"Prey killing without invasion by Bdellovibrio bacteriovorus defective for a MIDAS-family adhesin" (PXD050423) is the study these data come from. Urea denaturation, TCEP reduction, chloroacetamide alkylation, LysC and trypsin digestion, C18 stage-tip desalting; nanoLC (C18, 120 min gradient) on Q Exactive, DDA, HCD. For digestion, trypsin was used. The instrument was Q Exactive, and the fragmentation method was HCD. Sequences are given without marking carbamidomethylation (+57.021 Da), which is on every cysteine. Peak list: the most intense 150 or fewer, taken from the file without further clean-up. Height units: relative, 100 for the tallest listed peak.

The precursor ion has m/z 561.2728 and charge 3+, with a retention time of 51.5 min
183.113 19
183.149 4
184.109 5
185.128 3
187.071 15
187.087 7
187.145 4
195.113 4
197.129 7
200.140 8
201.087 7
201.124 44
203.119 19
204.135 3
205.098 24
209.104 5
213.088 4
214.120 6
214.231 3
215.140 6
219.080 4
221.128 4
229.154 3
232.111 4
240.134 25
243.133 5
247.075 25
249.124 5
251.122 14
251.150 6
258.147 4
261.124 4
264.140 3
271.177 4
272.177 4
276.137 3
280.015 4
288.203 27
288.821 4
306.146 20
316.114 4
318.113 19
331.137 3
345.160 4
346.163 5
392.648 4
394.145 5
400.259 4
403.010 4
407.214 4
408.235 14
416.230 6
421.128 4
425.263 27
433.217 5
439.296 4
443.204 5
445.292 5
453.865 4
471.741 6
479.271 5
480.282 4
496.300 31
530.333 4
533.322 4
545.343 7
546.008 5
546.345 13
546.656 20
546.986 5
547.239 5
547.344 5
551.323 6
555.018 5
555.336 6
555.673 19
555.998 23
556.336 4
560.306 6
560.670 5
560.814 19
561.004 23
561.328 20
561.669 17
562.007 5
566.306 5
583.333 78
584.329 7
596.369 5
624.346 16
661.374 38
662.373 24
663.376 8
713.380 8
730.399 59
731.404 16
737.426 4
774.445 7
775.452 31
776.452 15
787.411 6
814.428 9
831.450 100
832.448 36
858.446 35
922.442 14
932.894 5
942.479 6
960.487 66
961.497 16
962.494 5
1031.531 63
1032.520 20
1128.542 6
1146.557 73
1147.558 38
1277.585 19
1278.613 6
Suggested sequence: VTGFMDAETFSAHLR
Estimated probability: 99%
Lower-ranked matches: none found
Formula: C74H112N20O23S; Share of listed intensity explained: 60%; Neutral mass: 1680.797 Da; Residues whose order the peaks leave open: V1-T2, L14-R15
Matched peaks: 183.11 b2-18, 187.07 DA internal, 201.09 AE internal, 201.12 b2, 205.10 GF internal, 209.10 AH internal, 219.08 MD-28 internal, 221.13 TF-28 internal, 240.13 b3-18, 247.08 MD internal, 249.12 TF internal, 251.15 HL internal, 258.15 b3, 271.18 y2-17, 288.20 y2, 306.15 TGF internal, 316.11 DAE internal, 318.11 MDA internal, 394.15 FMD internal, 408.24 y3-17, 416.23 y7(2+), 425.26 y3, 443.20 FSAH internal, 471.74 y8-18(2+), 479.27 y4-17, 496.30 y4, 566.31 y5-17, 583.33 y5, 713.38 y6-17, 730.40 y6, 731.40 y6 isotope, 814.43 y7-17, 831.45 y7, 832.45 y7 isotope, 942.48 y8-18, 960.49 y8, 961.50 y8 isotope, 962.49 y8 2nd isotope, 1031.53 y9, 1128.54 y10-18, 1146.56 y10, 1147.56 y10 isotope, 1277.59 y11